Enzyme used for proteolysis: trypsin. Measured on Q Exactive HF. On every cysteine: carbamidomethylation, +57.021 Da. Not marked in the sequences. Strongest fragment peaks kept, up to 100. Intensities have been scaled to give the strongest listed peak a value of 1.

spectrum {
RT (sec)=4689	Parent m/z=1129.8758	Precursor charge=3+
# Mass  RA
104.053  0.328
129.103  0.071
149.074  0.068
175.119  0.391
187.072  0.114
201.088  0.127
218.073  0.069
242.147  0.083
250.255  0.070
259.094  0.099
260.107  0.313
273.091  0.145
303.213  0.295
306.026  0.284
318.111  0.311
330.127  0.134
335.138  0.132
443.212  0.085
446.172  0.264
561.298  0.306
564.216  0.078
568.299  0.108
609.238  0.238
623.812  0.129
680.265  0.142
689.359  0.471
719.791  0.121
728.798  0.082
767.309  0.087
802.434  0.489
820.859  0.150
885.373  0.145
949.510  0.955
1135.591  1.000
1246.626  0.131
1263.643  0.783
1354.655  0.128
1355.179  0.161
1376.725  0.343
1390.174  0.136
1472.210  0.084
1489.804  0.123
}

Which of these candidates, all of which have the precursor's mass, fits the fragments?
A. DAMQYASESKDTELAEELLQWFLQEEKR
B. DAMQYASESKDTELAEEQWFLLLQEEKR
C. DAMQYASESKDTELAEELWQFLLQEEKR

Final answer: A, DAMQYASESKDTELAEELLQWFLQEEKR.

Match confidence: firm
Fragment matches: 104.053: imm M | 175.119: y1 | 187.072: b2 | 201.088: internal AE | 242.147: internal LQ | 259.094: internal EE | 260.107: internal MQ | 303.213: y2 | 318.111: b3 | 330.127: internal AEE | 443.212: internal ELAE | 446.172: b4 | 561.298: y4 | 568.299: y8²⁺ | 609.238: b5 | 623.812: y9-NH3²⁺ | 680.265: b6 | 689.359: y5 | 719.791: b13-H2O²⁺ | 728.798: b13²⁺ | 767.309: b7 | 802.434: y6 | 820.859: b15²⁺ | 885.373: b16²⁺ | 949.510: y7 | 1135.591: y8 | 1246.626: y20²⁺ | 1263.643: y9 | 1354.655: y22²⁺ | 1376.725: y10 | 1390.174: y23²⁺ | 1489.804: y11